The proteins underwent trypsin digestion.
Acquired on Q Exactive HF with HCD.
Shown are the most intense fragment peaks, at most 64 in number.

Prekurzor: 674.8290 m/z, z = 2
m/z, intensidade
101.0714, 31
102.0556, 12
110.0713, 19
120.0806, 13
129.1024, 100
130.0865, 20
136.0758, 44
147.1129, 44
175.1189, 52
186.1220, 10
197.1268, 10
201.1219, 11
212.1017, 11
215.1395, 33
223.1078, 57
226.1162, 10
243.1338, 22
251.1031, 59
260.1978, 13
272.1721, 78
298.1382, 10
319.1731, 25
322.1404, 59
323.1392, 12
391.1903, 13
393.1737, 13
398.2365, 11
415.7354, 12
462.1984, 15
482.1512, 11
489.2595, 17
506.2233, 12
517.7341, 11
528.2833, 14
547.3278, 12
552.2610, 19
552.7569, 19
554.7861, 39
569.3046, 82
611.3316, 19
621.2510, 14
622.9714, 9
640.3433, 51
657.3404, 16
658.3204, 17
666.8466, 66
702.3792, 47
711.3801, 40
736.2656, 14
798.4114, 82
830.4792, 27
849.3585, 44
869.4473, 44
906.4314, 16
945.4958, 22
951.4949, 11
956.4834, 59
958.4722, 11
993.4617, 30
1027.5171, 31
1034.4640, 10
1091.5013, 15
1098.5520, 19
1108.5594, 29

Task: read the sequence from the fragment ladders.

The 2+ precursor at m/z 674.8290 corresponds to a neutral mass of 1347.643 Da.

y series from the C-terminal end, starting value H2O + H+ (19.018):
y1 175.1189: +156.1011 = R
y2 272.1721: +97.0532 = P
y 569.3046: +297.1325 = unidentified residues
y 640.3433: +71.0387 = A
y 711.3801: +71.0368 = A
y 798.4114: +87.0313 = S
y 869.4473: +71.0359 = A
y 956.4834: +87.0361 = S
y 1027.5171: +71.0337 = A
y 1098.5520: +71.0349 = A
From the end of the y ladder to the whole peptide (MH+): 250.10 = a gap (could be S + Y, in either order)

b ions in order from the N-terminus, measured from a proton (1.007):
b2 251.1031: +250.0958 = a gap (could be S + Y, in either order)
b3 322.1404: +71.0373 = A
b4 393.1737: +71.0333 = A

Combined: [250.0958 Da]AASASAA[297.1325 Da]PR. These steps give only the mass of each gap.

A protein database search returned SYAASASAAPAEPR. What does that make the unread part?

250.0958 = SY (calculated 250.095)
297.1325 = PAE (calculated 297.132)
The peptide's calculated mass is 1347.642 Da.

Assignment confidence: very high
Fragment assignments:
immonium E	102.0556
immonium Y	136.0758
y1	175.1189
a2	223.1078
b2	251.1031
y2	272.1721
internal-PAE	298.1382
b3	322.1404
b4	393.1737
b5-H2O	462.1984
y5	569.3046
y6	640.3433
y7	711.3801
y8	798.4114
y9	869.4473
y10	956.4834
y11	1027.5171
y12	1098.5520